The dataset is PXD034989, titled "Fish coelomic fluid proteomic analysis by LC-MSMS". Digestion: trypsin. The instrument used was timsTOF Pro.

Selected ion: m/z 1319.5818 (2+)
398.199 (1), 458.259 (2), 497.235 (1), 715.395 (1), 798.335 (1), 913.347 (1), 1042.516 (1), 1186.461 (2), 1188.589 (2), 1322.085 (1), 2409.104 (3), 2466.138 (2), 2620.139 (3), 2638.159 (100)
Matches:
  DGGPVADDADC[Carbamidomethyl]ITYFYYSAVDPVK: fairly high
Mods: carbamidomethylation on C11
Formula: C118H168N26O41S
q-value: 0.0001
Peak identities:
458.259 → y4
497.235 → b6
715.395 → y7
798.335 → b9
913.347 → b10
1186.461 → b12
1188.589 → y10
2409.104 → y21
2466.138 → y22
2638.159 → precursor